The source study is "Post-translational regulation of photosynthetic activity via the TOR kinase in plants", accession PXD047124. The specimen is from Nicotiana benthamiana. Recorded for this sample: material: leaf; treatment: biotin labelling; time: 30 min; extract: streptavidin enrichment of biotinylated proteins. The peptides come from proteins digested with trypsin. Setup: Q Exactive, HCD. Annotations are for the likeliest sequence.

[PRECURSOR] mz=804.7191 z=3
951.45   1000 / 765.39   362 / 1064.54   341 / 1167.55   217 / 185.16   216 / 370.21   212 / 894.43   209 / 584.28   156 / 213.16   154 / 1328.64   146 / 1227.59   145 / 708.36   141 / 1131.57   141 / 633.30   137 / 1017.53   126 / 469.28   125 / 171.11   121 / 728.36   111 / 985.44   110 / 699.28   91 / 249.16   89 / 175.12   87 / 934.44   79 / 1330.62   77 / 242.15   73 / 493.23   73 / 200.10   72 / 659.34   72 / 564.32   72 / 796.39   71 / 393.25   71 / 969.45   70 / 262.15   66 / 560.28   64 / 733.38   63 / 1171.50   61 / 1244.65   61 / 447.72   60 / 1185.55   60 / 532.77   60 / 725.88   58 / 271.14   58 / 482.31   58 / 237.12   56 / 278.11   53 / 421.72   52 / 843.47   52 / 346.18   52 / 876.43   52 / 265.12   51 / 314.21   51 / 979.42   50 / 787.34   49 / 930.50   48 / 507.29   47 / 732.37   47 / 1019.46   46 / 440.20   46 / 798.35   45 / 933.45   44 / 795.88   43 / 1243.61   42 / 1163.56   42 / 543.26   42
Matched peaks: 171.11: b(2), 200.10: int AQ, 237.12: int TY-CO, 242.15: b(3), 265.12: int TY, 271.14: int AAQ, 346.18: y(7)-NH3++, 370.21: b(4), 393.25: y(3), 447.72: y(9)++, 469.28: b(5), 507.29: y(4), 532.77: y(11)++, 564.32: y(5), 708.36: y(7), 728.36: b(8), 765.39: y(8), 876.43: y(9)-H2O, 894.43: y(9), 933.45: y(10)-H2O, 934.44: y(10)-NH3, 951.45: y(10), 985.44: b(10), 1064.54: y(11), 1167.55: b(12)-H2O, 1185.55: b(12), 1227.59: y(12), 1328.64: y(13), 1330.62: b(13)-H2O
Candidates, best first:
1) VAAQVDSGPC[Carbamidomethyl]VTYIGEGGSGNFVK [firm]
Calculated mass: 2411.1427 Da | Precursor mass error: -3.0 ppm | Share of listed intensity explained: 62% | Cleavages seen: 16 of 23